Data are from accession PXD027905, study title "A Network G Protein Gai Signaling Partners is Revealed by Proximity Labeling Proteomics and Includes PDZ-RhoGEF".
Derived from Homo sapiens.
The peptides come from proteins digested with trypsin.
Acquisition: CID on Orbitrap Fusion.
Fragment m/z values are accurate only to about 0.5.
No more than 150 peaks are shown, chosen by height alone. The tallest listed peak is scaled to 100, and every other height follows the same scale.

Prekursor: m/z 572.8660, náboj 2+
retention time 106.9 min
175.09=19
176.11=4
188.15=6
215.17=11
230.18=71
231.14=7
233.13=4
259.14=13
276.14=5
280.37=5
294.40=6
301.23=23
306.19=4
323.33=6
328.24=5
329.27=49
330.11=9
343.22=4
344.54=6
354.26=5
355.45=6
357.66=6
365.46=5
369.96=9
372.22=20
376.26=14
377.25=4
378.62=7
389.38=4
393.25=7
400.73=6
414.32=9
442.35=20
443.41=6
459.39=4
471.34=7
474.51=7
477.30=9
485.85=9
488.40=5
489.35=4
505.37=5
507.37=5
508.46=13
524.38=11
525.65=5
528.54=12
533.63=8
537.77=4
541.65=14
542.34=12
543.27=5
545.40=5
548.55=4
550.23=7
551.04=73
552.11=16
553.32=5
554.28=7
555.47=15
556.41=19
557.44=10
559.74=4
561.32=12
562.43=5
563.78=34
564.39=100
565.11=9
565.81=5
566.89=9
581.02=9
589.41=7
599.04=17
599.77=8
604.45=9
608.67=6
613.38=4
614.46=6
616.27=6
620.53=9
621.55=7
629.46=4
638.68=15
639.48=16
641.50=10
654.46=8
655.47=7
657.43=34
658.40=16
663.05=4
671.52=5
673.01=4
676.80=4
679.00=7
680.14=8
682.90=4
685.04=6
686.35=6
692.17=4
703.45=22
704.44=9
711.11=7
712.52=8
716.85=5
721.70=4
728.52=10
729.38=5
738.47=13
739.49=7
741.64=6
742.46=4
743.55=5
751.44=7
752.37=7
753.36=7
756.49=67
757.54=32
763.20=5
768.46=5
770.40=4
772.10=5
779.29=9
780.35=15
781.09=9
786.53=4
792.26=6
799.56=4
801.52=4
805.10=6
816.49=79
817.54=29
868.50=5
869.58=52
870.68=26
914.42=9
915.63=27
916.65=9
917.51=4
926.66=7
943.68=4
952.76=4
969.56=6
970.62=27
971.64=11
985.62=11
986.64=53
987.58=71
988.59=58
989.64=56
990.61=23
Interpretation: [+229.1629]-VLNTVLTR
P(correct): 99%
Formula: C48[13C]4H94N13[15N]O14
Calculated mass: 1143.7178 Da
Backbone bonds with an ion: 7 of 7
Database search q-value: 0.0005
Source protein: 3'-5' exoribonuclease HELZ2 (HELZ2, Q9BYK8)
Protein positions: 1144-1151
Species: Homo sapiens
Measured neutral mass: 1143.717 Da
Residues the ladder does not order: none
Matched peaks:
* 175.09 = y1
* 259.14 = y2-NH3
* 276.14 = y2
* 301.23 = a1
* 329.27 = b1
* 372.22 = y3-NH3
* 414.32 = a2
* 442.35 = b2
* 443.41 = b2 iso1
* 471.34 = y4-NH3
* 488.40 = y4
* 556.41 = b3
* 563.78 = prec-H2O^2+
* 589.41 = y5
* 639.48 = b4-H2O
* 657.43 = b4
* 658.40 = b4 iso1
* 686.35 = y6-NH3
* 703.45 = y6
* 704.44 = y6 iso1
* 728.52 = a5
* 738.47 = b5-H2O
* 756.49 = b5
* 757.54 = b5 iso1
* 816.49 = y7
* 817.54 = y7 iso1
* 869.58 = b6
* 870.68 = b6 iso1
* 970.62 = b7
* 971.64 = b7 iso1